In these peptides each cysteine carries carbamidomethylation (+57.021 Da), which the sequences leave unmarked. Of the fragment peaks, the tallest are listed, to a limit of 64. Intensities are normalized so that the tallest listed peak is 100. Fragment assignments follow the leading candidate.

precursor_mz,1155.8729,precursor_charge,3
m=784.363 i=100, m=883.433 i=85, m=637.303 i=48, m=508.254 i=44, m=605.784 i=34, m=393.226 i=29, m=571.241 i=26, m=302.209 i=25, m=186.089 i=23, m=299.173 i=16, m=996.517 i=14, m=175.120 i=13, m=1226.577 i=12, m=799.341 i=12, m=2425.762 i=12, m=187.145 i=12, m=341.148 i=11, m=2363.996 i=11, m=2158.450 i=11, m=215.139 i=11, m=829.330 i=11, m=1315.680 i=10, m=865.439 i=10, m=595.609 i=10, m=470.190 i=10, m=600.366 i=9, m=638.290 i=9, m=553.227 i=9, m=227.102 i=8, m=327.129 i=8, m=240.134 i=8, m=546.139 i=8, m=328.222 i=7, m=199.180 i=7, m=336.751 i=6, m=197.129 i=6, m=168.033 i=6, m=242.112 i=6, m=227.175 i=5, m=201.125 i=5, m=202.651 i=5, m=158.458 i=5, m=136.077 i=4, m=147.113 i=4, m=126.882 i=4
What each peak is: 175.12 -> y1 +R, 393.23 -> y3 +FA, 508.25 -> y4 +D, 637.30 -> y5 +E, 784.36 -> y6 +F, 883.43 -> y7 +V, 996.52 -> y8 +I, 1226.58 -> y10 +DD, 799.34 -> b7, 201.13 -> a2, 197.13 -> internal VP, 199.18 -> internal LI-CO, 227.10 -> internal PE, 227.18 -> internal LI, 341.15 -> internal PEN, 470.19 -> internal PENE, 571.24 -> internal PENET
Putative peptide: EVPENETPVDTNLIELDTNDDDIVFEDFAR at M+1, 85%
Molecular formula: C149H226N36O59
Monoisotopic mass: 3463.5791 Da
Bonds covered: 9 of 29
Source protein: Beta-arrestin-1 (ARRB1, P49407)
Residues: 364-393
Residues whose order the peaks leave open: E1-T7, P8-D20, F28-A29

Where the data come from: The origin of the sample is Homo sapiens. Enzyme used for proteolysis: trypsin. These are HCD spectra.